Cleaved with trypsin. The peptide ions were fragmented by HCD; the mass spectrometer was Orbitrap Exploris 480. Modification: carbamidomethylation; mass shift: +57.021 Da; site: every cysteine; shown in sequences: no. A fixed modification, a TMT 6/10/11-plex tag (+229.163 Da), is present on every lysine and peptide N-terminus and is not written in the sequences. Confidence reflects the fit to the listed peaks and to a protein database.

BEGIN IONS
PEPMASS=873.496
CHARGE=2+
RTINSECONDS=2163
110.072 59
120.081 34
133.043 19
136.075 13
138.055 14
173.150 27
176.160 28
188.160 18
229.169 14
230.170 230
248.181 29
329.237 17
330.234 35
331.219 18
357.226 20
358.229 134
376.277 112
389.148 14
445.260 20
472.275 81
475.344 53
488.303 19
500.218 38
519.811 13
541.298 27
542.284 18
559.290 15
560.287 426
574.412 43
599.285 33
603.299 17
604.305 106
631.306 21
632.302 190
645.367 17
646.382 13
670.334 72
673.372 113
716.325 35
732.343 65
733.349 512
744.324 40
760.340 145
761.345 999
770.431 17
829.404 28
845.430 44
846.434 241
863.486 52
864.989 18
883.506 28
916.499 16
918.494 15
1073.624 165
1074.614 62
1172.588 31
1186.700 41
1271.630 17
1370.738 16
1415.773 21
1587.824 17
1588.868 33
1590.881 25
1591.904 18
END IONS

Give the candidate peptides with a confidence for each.
TNDIPICEVVK
Estimated probability: 99%

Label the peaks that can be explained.
y1 376.277, y2 475.344, y3 574.412, y5 863.486, y7 1073.624, y8 1186.700, y10 1415.773, b1 331.219, b2 445.260, b3 560.287, b4 673.372, b5 770.431, b6 883.506, b8 1172.588, b3-18 542.284, precursor-17(2+) 864.989, int. CEV 389.148, int. PICE 500.218, int. PICEV 599.285, imm C(cam) 133.043, intact tag 230.170

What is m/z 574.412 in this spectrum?
Peak at m/z 574.412, assigned y3: the last 3 residues (VVK), charge 1+.

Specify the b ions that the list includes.
b1, b2, b3, b4, b5, b6 and b8.

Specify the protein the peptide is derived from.
Complement factor H (CFH, P08603), residues 135 to 145.